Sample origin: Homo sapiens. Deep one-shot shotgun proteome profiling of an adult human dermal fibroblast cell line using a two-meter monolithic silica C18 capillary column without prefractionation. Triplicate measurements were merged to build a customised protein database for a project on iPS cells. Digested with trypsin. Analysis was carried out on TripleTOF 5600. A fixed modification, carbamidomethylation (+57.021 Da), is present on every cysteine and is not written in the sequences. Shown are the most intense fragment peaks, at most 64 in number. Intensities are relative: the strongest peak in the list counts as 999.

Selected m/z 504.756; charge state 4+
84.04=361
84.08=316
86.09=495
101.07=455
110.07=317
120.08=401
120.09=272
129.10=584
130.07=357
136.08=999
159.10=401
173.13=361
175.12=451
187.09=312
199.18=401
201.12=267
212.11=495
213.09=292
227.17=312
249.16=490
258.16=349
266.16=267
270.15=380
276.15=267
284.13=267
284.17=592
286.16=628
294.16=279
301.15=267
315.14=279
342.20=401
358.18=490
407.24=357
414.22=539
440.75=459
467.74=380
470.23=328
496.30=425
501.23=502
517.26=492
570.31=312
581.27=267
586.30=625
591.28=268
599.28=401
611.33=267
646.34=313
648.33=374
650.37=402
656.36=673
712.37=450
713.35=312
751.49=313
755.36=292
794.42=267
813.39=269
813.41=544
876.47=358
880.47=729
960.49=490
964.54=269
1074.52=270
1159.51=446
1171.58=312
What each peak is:
  276.15 y2
  470.23 y4
  599.28 y5
  712.37 y6
  813.41 y7
  960.49 y8
  1074.52 y9
  1171.58 y10
  586.30 y10^2+
  286.16 b2
  414.22 b3
  129.10 y1-H2O
  130.07 y2-NH3^2+
  581.27 y5-H2O
  258.16 a2
  84.04 immonium E-H2O
  84.08 immonium K-NH3
  86.09 immonium L/I
  110.07 immonium H
  120.08 immonium F
Proposed sequence: VWQLGSSSPNFTLEGHEK, probability 99%
Calculated mass: 2014.9749 Da
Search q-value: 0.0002
Species: Homo sapiens